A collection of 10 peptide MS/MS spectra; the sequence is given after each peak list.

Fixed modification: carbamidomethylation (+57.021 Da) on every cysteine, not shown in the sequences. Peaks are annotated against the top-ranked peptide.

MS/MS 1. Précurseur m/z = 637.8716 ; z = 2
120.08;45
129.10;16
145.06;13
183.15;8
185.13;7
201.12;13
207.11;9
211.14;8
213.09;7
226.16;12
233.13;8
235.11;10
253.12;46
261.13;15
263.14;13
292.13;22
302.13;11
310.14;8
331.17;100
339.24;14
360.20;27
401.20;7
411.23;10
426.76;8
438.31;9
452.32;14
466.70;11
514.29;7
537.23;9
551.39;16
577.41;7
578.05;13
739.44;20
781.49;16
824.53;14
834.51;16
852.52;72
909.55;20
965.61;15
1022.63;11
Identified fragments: 120.08 = immonium F | 145.06 = internal GS | 183.15 = a2+ | 185.13 = internal AI | 201.12 = internal VT | 211.14 = b2+ | 226.16 = internal PK | 235.11 = y2-H2O+ | 253.12 = y2+ | 292.13 = y3-H2O+ | 302.13 = internal TEA | 310.14 = y3+ | 339.24 = b3+ | 401.20 = internal VTEA | 426.76 = b8++ | 438.31 = internal PKIV | 452.32 = b4+ | 551.39 = b5+ | 781.49 = b7+ | 824.53 = a8+ | 834.51 = b8-H2O+ | 852.52 = b8+ | 965.61 = b9+ | 1022.63 = b10+
Candidate peptides: {"LPKIVTEAIGSF": 0.99}
Modified residues: none
Calculated mass: 1273.7282 Da
From protein: Short/branched chain specific acyl-CoA dehydrogenase, mitochondrial (acdh-3, O44549)
Measured neutral mass: 1273.729 Da

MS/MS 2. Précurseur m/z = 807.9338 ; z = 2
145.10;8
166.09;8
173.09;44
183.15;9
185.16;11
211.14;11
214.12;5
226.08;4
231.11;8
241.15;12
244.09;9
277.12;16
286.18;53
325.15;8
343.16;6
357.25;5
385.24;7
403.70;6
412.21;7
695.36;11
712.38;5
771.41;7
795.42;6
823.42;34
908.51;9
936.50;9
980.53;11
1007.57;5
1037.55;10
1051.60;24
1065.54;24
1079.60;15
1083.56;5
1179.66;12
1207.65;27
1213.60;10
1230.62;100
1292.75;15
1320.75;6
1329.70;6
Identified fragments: 145.10 = a2+ | 166.09 = y1+ | 173.09 = b2+ | 214.12 = internal NV | 277.12 = y2-H2O+ | 286.18 = b3+ | 357.25 = a4+ | 385.24 = b4+ | 695.36 = internal PNRNNV | 980.53 = b9+ | 1051.60 = a10+ | 1079.60 = b10+ | 1179.66 = a11+ | 1207.65 = b11+ | 1213.60 = y10-NH3+ | 1230.62 = y10+ | 1329.70 = y11+
Candidate peptides: {"TALVPNRNNVQIEF": 0.99}
Modified residues: none
Calculated mass: 1613.8526 Da
From protein: K Homology domain-containing protein (vgln-1, Q17832)
Measured neutral mass: 1613.853 Da

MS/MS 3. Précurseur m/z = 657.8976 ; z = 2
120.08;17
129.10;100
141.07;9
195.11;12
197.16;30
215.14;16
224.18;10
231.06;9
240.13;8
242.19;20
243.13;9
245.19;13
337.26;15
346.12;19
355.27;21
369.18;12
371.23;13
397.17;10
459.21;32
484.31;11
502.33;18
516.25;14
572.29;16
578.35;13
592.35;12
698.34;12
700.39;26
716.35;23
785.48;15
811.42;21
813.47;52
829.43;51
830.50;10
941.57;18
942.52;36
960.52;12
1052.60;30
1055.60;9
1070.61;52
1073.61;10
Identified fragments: 215.14 = internal EI-CO | 224.18 = b2-H2O+ | 242.19 = b2+ | 243.13 = internal EI | 245.19 = y2+ | 337.26 = b3-H2O+ | 346.12 = internal SEE | 355.27 = b3+ | 371.23 = internal EIK | 459.21 = internal ISEE | 484.31 = y4-H2O+ | 502.33 = y4+ | 592.35 = b10++ | 700.39 = b6+ | 785.48 = a7+ | 813.47 = b7+ | 941.57 = b8+ | 942.52 = y8-H2O+ | 960.52 = y8+ | 1052.60 = b9-H2O+ | 1055.60 = y9-H2O+ | 1070.61 = b9+ | 1073.61 = y9+
Candidate peptides: {"KLISEEIKEIL": 0.99}
Modified residues: none
Calculated mass: 1313.7806 Da
From protein: Probable glycerol-3-phosphate dehydrogenase 2 (gpdh-2, P34517)
Measured neutral mass: 1313.781 Da

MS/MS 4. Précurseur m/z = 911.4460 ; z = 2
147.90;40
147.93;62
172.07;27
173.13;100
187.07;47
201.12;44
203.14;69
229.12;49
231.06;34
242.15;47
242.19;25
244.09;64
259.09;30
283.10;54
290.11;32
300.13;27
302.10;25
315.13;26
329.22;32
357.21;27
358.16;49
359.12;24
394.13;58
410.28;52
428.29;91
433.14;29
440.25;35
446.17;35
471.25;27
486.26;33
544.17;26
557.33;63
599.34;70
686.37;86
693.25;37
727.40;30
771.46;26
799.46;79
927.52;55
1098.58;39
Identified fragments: 173.13 = a2+ | 201.12 = b2+ | 203.14 = y2+ | 242.15 = y3-H2O+ | 244.09 = internal DAG | 300.13 = internal QGN | 302.10 = internal DDA | 315.13 = internal DAGA | 329.22 = b3+ | 357.21 = internal KVE | 358.16 = internal VEE | 359.12 = internal DDAG | 394.13 = internal YDD | 410.28 = b4-H2O+ | 428.29 = b4+ | 471.25 = internal VEEL | 486.26 = internal KVEE | 557.33 = b5+ | 686.37 = b6+ | 771.46 = a7+ | 799.46 = b7+ | 927.52 = b8+ | 1098.58 = b10+
Candidate peptides: {"SLKVEELQGNYDDAGAL": 0.99}
Modified residues: none
Calculated mass: 1820.8792 Da
From protein: Vitelline membrane outer layer protein 1 (CELE_Y57G11A.2, G5EBG1)
Measured neutral mass: 1820.877 Da

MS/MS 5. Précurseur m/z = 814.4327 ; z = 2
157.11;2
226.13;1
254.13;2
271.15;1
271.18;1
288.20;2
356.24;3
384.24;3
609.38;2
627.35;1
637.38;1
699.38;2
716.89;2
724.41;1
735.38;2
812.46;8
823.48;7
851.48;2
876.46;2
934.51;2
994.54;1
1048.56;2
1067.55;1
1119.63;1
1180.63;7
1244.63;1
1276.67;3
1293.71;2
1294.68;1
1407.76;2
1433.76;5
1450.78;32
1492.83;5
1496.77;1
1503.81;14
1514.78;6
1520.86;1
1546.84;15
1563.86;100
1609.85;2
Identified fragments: 254.13 = b2-NH3+ | 271.15 = b2+ | 271.18 = y2-NH3+ | 288.20 = y2+ | 356.24 = a3+ | 384.24 = b3+ | 609.38 = a6+ | 637.38 = b6+ | 735.38 = b7-NH3+ | 812.46 = y7-CH4SO+ | 823.48 = a8+ | 851.48 = b8+ | 876.46 = y7+ | 934.51 = b9-CH4SO+ | 1048.56 = b10-CH4SO+ | 1180.63 = y11-CH4SO+ | 1244.63 = y11+ | 1276.67 = b12-CH4SO+ | 1293.71 = y12-CH4SO+ | 1407.76 = y13-CH4SO+ | 1496.77 = b13+
Candidate peptides: {"RNIPGVDVM[Oxidation]NVERL": 0.90}
Modified residues: oxidation on M9
Calculated mass: 1626.8512 Da
From protein: Large ribosomal subunit protein uL4 (rpl-4, O02056)
Measured neutral mass: 1626.851 Da

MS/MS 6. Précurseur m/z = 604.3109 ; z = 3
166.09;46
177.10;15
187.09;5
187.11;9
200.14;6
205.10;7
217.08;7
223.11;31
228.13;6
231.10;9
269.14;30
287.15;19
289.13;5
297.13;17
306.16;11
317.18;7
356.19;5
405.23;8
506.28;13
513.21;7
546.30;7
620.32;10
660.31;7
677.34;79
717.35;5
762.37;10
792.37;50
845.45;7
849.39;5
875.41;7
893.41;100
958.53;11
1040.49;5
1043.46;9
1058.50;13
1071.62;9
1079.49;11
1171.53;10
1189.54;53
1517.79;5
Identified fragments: 166.09 = y1+ | 205.10 = y2-H2O+ | 217.08 = b2+ | 223.11 = y2+ | 717.35 = b6+ | 845.45 = b7+ | 958.53 = b8+ | 1071.62 = b9+ | 1517.79 = b13+
Candidate peptides: {"DTKRSEKILTEESAGF": 0.99}
Modified residues: none
Calculated mass: 1809.9109 Da
From protein: RuvB-like 2 (ruvb-2, Q9GZH2)
Measured neutral mass: 1809.911 Da

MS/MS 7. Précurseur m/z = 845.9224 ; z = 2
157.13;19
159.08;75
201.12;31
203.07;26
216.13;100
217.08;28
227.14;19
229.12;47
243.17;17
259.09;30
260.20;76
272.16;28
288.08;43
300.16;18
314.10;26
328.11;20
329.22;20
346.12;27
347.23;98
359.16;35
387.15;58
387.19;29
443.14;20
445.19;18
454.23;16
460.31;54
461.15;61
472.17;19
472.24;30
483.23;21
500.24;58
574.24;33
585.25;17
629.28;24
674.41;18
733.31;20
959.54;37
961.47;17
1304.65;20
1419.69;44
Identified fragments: 159.08 = b2+ | 243.17 = y2-NH3+ | 260.20 = y2+ | 272.16 = b3+ | 288.08 = internal GDD | 300.16 = internal AID | 328.11 = internal SEE-H2O | 329.22 = y3-H2O+ | 346.12 = internal SEE | 347.23 = y3+ | 387.15 = internal GDDV | 387.19 = b4+ | 445.19 = internal IDSE | 460.31 = y4+ | 461.15 = internal DSEE | 585.25 = b6-H2O+ | 674.41 = y6+ | 959.54 = y9+ | 1304.65 = y12+ | 1419.69 = y13+
Candidate peptides: {"SAIDSEEIGDDVISKL": 0.99}
Modified residues: none
Calculated mass: 1689.8309 Da
From protein: La-related protein 1 (larp-1, D5MCN2)
Measured neutral mass: 1689.830 Da

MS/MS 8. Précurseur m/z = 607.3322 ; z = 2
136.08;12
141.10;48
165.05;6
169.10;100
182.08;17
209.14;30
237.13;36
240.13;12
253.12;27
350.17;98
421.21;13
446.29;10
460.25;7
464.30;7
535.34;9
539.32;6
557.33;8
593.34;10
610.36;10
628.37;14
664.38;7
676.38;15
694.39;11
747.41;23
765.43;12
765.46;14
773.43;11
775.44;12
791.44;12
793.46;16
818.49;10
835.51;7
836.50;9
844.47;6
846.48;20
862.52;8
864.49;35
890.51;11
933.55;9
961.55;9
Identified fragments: 136.08 = immonium Y | 141.10 = internal AP-CO | 169.10 = internal AP | 182.08 = y1+ | 209.14 = a2+ | 237.13 = b2+ | 240.13 = internal APA | 253.12 = y2+ | 350.17 = y3+ | 421.21 = y4+ | 446.29 = b4-H2O+ | 464.30 = b4+ | 593.34 = b5+ | 676.38 = b6-H2O+ | 694.39 = b6+ | 765.46 = a7+ | 775.44 = b7-H2O+ | 793.46 = b7+ | 836.50 = a8+ | 846.48 = b8-H2O+ | 864.49 = b8+ | 933.55 = a9+ | 961.55 = b9+
Candidate peptides: {"HVKVETVAPAY": 0.99}
Modified residues: none
Calculated mass: 1212.6503 Da
From protein: K Homology domain-containing protein (CELE_E02D9.1, Q8MXD9)
Measured neutral mass: 1212.650 Da

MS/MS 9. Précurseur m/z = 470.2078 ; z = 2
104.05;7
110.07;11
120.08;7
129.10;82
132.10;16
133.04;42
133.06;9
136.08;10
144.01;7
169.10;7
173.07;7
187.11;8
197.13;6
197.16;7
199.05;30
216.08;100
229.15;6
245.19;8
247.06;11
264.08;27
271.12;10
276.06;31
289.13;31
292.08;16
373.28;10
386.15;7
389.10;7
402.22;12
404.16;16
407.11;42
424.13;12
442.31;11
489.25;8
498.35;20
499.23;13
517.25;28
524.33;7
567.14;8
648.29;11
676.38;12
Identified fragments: 104.05 = immonium M | 132.10 = y1+ | 133.04 = a1+ | 245.19 = y2+ | 264.08 = a2+ | 292.08 = b2+ | 373.28 = y3+ | 389.10 = b3-H2O+ | 402.22 = internal CKL | 404.16 = internal DCK | 407.11 = b3+ | 517.25 = internal DCKL | 567.14 = b4+
Candidate peptides: {"CMDCKLL": 0.99}
Modified residues: only the fixed ones
Calculated mass: 938.4024 Da
From protein: Succinate--CoA ligase [ADP-forming] subunit beta, mitochondrial (suca-1, P53588)
Measured neutral mass: 938.401 Da

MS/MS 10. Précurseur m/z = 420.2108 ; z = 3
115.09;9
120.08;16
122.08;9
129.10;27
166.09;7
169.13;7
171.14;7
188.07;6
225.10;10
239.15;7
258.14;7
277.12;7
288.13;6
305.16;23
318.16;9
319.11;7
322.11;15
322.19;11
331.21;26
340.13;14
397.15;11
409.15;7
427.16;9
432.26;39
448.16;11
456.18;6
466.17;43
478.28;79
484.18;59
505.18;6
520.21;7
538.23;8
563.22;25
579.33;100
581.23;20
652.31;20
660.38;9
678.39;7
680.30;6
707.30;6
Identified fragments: 120.08 = immonium F | 166.09 = y1+ | 225.10 = internal HS | 258.14 = internal VTG | 305.16 = y2-NH3+ | 322.11 = b3-H2O+ | 322.19 = y2+ | 340.13 = b3+ | 397.15 = internal DHSG | 409.15 = b4-H2O+ | 427.16 = b4+ | 456.18 = a5+ | 466.17 = b5-H2O+ | 478.28 = y4+ | 484.18 = b5+ | 563.22 = b6-H2O+ | 579.33 = y5+ | 581.23 = b6+ | 652.31 = a7+ | 660.38 = y6-H2O+ | 678.39 = y6+ | 680.30 = b7+
Candidate peptides: {"SDHSGPVTGVRF": 0.99}
Modified residues: none
Calculated mass: 1257.6102 Da
From protein: Pre-mRNA-processing factor 19 (prp-19, Q10051)
Measured neutral mass: 1257.611 Da

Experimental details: Material from Caenorhabditis elegans was analysed. Proteins were subjected to digestion with chymotrypsin.